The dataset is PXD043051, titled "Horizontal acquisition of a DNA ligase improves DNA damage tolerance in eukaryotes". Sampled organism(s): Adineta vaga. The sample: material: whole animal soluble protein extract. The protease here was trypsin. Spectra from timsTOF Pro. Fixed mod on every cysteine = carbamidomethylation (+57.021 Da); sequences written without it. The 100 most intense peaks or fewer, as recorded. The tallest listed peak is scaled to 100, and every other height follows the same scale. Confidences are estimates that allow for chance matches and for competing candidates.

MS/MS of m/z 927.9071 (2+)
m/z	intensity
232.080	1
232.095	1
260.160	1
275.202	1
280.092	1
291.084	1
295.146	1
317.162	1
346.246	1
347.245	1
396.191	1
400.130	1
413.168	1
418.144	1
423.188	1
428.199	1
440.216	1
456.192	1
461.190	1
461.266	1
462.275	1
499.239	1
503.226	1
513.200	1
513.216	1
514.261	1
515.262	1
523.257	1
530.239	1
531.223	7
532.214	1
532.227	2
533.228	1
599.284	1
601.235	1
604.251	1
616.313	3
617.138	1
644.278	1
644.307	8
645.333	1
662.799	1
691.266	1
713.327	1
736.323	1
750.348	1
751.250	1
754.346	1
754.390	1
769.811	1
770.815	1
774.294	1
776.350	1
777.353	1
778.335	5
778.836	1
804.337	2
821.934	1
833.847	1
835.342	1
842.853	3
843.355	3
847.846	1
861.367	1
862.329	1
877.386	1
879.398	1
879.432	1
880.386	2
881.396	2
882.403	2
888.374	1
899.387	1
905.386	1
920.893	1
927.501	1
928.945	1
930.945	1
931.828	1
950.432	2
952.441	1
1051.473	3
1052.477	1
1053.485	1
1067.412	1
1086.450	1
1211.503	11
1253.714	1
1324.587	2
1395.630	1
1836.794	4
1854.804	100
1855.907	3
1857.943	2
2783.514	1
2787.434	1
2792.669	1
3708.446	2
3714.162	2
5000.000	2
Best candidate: GLECAICTAECEDAKK
Chance of being right: 90%
Other contenders: n/a
Mods: only the fixed ones
Chemical formula: C73H123N21O29S3
Monoisotopic mass: 1853.7958 Da
Backbone bonds with an ion: 10 of 15
Neutral mass: 1853.800 Da
Residues the ladder does not order: A9-E10, C11-D13, A14-K16
Ions assigned: 346.246 y3, 503.226 a5, 513.216 b5-H2O, 531.223 b5, 532.227 b5+i, 616.313 a6, 644.307 b6, 662.799 y11^2, 750.348 y6, 769.811 y13-NH3^2, 778.335 y13^2, 778.836 y13^2+i, 804.337 b7, 833.847 y14-H2O^2, 842.853 y14^2, 843.355 y14^2+i, 877.386 a8, 899.387 y15^2, 905.386 b8, 950.432 y8, 1051.473 y9, 1052.477 y9+i, 1053.485 y9+2i, 1211.503 y10, 1324.587 y11, 1395.630 y12, 1854.804 precursor